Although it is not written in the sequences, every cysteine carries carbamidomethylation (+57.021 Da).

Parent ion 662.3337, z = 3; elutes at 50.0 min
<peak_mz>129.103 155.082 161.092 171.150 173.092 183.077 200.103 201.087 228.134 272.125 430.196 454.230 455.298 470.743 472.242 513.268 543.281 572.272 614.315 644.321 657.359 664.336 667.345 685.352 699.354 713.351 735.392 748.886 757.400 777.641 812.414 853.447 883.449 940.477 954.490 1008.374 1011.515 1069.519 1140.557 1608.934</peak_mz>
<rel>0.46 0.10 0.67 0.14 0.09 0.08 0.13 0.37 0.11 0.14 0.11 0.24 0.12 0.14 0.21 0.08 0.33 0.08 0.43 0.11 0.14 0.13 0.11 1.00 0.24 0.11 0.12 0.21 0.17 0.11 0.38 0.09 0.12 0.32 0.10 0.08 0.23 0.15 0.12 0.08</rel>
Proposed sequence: DDKLAAAPASEKEAVQAEAA - 99%
Modifications: none
Elemental formula: C83H137N23O33
Precursor mass error: +2.2 ppm
Bonds covered: 10 of 19
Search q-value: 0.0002
From protein: BAG domain-containing protein Samui isoform X1 (LOC113494748, A0A7E5VL35)
Protein positions: 552-571
Protein's organism: Trichoplusia ni
Precursor neutral mass: 1983.979 Da
Residues whose order the peaks leave open: D1-L4, P8-A9, K12-A14, Q16-E18
Peaks accounted for: y2 (161.092), b4 (472.242), b5 (543.281), b6 (614.315), b7 (685.352), b9 (853.447), b10 (940.477), b10^2+ (470.743), b11 (1069.519), b14^2+ (699.354), b15^2+ (748.886), y3-H2O (272.125), y15-NH3^2+ (713.351), b4-H2O (454.230), b7-H2O (667.345), a7 (657.359), internal EA-CO (173.092), internal EA-H2O (183.077), internal QA (200.103), internal EA (201.087), internal VQ (228.134), internal PASEK (513.268)

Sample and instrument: The origin of the sample is Trichoplusia ni. Protein cleavage by Asp-N. Fragment spectra were generated by HCD and measured on Orbitrap Exploris 480.